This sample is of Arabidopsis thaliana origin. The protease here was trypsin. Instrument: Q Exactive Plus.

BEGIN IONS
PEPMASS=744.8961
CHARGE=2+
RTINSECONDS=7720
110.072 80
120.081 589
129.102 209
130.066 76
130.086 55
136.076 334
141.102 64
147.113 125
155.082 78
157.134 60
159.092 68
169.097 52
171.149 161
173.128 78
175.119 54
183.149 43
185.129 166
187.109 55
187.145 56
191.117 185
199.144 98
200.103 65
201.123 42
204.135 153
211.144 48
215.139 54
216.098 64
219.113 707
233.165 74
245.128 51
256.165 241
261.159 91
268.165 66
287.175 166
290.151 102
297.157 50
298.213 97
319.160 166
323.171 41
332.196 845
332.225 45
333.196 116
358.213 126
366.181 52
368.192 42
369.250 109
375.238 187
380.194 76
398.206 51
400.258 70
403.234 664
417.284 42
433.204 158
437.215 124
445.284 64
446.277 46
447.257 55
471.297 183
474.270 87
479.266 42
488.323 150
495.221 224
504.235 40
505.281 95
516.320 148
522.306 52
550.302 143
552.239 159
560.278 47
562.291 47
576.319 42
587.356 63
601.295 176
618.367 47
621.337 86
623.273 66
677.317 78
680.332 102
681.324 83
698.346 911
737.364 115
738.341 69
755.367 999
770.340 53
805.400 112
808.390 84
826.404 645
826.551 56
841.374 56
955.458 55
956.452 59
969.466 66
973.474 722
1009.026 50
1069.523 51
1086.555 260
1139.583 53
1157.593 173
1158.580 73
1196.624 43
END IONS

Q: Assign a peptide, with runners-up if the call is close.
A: FALALFAGPPANN(deam)GK
Confidence: 99%

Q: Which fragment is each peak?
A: y1 147.113 | y2 204.135 | y3 319.160 | y4 433.204 | y6 601.295 | y7 698.346 | y8 755.367 | y9 826.404 | y10 973.474 | y11 1086.555 | y12 1157.593 | b2 219.113 | b3 332.196 | b4 403.234 | b5 516.320 | y1-H2O 129.102 | y1-NH3 130.086 | y2-NH3 187.109 | y7-NH3 681.324 | y8-NH3 738.341 | y10-NH3 956.452 | y11-NH3 1069.523 | a2 191.117 | a4 375.238 | a5 488.323 | internal PA-CO 141.102 | internal GP 155.082 | internal AL-CO 157.134 | internal PA 169.097 | internal AL 185.129 | internal LF-CO 233.165 | internal ALA 256.165 | internal LF 261.159 | internal LAL 298.213 | internal AGPP 323.171 | internal ALAL 369.250 | internal PPAN 380.194 | internal LALF 445.284 | internal PPANN(deam) 495.221 | internal PPANN(deam)G 552.239 | F immonium 120.081